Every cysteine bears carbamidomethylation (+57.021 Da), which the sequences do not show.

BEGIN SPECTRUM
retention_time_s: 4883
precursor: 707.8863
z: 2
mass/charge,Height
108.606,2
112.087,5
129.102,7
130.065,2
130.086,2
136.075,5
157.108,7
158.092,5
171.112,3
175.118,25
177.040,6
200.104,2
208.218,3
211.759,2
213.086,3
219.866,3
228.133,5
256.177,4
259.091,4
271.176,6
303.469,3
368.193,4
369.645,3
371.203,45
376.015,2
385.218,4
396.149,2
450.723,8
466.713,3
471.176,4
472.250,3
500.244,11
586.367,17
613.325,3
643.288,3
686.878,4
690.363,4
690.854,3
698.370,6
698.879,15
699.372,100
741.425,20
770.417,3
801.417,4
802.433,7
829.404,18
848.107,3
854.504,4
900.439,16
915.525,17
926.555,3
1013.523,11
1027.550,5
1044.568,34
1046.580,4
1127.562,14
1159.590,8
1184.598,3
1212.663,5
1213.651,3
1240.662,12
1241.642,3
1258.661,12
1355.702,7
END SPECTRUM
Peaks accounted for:
y1 +R 175.118
y5 586.367
y7 +SE 802.433
y8 +L 915.525
y9 +E 1044.568
y10 +D 1159.590
y11 +V 1258.661
b2 +RV 256.177
b3 +D 371.203
b4 +E 500.244
b5 +L 613.325
b7 +SE 829.404
b8 +A 900.439
b8²⁺ 450.723
b9 +L 1013.523
b10 +N 1127.562
b11 +L 1240.662
y1-H2O 157.108
y1-NH3 158.092
y2-NH3 271.176
y3-NH3 385.218
y9-NH3 1027.550
y11-NH3 1241.642
a4 472.250
a11 1212.663
parent-H2O²⁺ 698.879
parent-NH3²⁺ 699.372
LN internal 228.133
R-NH3 immonium 112.087
Sequence: RVDELSEALNLR (99%)
Calculated mass: 1413.7576 Da
Share of listed intensity explained: 75%
Backbone bonds with an ion: 10 of 11
Species: Bacillus atrophaeus

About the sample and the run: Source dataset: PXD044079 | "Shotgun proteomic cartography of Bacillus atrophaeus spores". Sample from Bacillus atrophaeus ATCC 9372. Conditions of this sample: strain: ATCC 9372; material: spores; extract: SDS-PAGE single band, trypsin digest. The proteins underwent trypsin digestion. Measured on Q Exactive HF.